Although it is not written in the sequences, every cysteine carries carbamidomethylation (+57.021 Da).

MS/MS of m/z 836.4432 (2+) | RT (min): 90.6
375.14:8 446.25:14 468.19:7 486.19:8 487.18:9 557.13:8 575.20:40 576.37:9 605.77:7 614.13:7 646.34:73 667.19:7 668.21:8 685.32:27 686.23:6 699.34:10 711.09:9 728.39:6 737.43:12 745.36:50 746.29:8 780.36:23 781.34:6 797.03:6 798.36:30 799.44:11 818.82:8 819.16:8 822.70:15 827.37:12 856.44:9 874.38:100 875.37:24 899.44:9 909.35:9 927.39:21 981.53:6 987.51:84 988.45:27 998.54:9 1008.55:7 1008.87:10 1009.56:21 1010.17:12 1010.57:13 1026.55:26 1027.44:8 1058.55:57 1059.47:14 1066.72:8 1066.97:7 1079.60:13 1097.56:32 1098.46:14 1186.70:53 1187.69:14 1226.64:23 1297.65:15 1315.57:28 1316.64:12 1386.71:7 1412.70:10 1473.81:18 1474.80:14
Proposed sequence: VVSAEQAIEVAEADLK
Confidence: 0.99
Modified residues: none | Chemical formula: C72H122N18O27 | Precursor mass error: -0.5 ppm | Backbone bonds with an ion: 13 of 15 | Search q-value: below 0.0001
Annotation:
375.14: y3
446.25: y4
468.19: b5-H2O
486.19: b5
557.13: y5-H2O
575.20: y5
576.37: y5 13C
646.34: y6
667.19: b7-H2O
668.21: b7-NH3
685.32: b7
686.23: b7 13C
737.43: y14++
745.36: y7
746.29: y7 13C
780.36: b8-H2O
798.36: b8
799.44: b8 13C
827.37: prec-H2O++
856.44: y8-H2O
874.38: y8
875.37: y8 13C
899.44: a9
909.35: b9-H2O
927.39: b9
987.51: y9
988.45: y9 13C
998.54: a10
1008.55: b10-H2O
1009.56: b10-NH3
1026.55: b10
1027.44: b10 13C
1058.55: y10
1059.47: y10 13C
1079.60: b11-H2O
1097.56: b11
1098.46: b11 13C
1186.70: y11
1187.69: y11 13C
1226.64: b12
1297.65: b13
1315.57: y12
1316.64: y12 13C
1386.71: y13
1412.70: b14
1473.81: y14
1474.80: y14 13C

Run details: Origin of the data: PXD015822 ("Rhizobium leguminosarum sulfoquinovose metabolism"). Sample: Rhizobium cf. leguminosarum. Recorded for this sample: material: whole cell lysate; treatment: sulfoquinovose. For digestion, trypsin was used. Which instrument and fragmentation? LTQ Orbitrap Elite and CID. Fragment m/z values are accurate only to about 0.5.